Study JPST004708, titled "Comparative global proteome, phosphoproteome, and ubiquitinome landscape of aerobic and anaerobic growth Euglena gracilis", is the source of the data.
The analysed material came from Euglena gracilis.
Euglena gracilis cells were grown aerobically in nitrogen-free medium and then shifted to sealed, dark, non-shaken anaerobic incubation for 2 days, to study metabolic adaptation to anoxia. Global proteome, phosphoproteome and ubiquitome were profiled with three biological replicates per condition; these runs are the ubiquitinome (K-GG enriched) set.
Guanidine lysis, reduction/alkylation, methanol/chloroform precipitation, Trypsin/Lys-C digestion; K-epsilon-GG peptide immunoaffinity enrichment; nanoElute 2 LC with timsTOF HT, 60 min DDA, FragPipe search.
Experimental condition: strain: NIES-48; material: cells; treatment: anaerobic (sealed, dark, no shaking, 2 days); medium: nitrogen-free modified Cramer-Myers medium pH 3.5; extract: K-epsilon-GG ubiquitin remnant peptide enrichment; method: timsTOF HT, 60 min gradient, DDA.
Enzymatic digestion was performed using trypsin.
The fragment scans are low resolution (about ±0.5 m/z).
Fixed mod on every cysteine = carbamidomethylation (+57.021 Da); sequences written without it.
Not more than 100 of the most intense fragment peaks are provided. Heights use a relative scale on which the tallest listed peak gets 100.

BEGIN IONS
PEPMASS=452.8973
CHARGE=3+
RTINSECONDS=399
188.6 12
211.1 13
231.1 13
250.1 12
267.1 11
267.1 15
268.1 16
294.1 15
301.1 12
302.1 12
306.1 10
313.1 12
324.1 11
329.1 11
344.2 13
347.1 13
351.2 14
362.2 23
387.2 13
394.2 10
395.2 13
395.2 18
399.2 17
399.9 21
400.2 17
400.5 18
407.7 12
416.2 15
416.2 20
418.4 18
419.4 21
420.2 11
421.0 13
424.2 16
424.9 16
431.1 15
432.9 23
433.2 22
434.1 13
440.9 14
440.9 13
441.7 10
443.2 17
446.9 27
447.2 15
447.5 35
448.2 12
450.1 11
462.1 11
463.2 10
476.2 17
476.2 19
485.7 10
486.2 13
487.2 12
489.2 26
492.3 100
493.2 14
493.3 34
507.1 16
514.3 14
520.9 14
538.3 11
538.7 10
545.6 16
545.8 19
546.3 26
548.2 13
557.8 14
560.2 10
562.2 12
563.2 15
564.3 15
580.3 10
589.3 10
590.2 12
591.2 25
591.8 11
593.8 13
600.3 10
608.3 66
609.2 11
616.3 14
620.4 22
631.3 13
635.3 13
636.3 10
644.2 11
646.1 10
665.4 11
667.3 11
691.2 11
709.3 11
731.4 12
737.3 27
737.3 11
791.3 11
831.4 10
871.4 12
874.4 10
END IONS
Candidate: EHINNEKPTFK
Assignment confidence: 99%
Mods: none
Elemental formula: C60H93N17O19
Bonds covered: 7 of 10
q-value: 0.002
Protein: ATP synthase subunit alpha, chloroplastic (atpA, P30392)
Position in protein: 463-473
Neutral mass: 1355.670 Da
Labelled peaks: y2 = 294.1, y3 = 395.2, y4 = 492.3, y5 = 620.4, y8++ = 489.2, y9++ = 545.8, b2 = 267.1, b5 = 608.3, b6 = 737.3, b7++ = 433.2, b3-H2O = 362.2, b4-H2O = 476.2, y4 isotope = 493.2, b5 isotope = 609.2